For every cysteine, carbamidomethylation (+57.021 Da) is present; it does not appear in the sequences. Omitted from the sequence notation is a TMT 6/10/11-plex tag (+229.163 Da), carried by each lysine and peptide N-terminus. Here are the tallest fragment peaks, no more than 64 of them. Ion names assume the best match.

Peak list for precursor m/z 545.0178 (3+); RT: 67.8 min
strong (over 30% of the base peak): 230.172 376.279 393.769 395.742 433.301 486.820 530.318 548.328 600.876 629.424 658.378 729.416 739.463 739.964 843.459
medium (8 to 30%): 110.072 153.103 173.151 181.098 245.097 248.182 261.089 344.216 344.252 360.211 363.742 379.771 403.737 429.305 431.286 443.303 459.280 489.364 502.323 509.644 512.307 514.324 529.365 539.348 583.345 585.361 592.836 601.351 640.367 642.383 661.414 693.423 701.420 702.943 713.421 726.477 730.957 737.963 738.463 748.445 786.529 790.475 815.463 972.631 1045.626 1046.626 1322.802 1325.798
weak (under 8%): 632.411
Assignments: y1 +K = 376.279, y2 +G = 433.301, y3 +N[Deamidated] = 548.328, y4 +L = 661.414, y5 +S = 748.445, b4 = 786.529, b4(2+) = 393.769, b5(2+) +V = 443.303, b6 +S = 972.631, b6(2+) = 486.820, b8(2+) +LN[Deamidated] = 600.876, y3-H2O = 530.318, tag ion = 230.172
Interpretation: GKAAVSLN[Deamidated]GK
Reliability: 0.99
Chemical formula: C64[13C]12H132N15[15N]3O20
Precursor error: +8.4 ppm
Intensity explained: 36%
Protein: Citryl-CoA lyase (Dhaf_3086, B8G048)
Position in protein: 259-268
Residues whose order the peaks leave open: G1-A4

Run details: Material from Desulfitobacterium hafniense DCB-2 was analysed. The sample: strain: DCB-2; material: cells; extract: OFF-Gel peptide fraction; fraction: 11. The protein sample was treated with trypsin for digestion. Instrument: Orbitrap Fusion Lumos, HCD.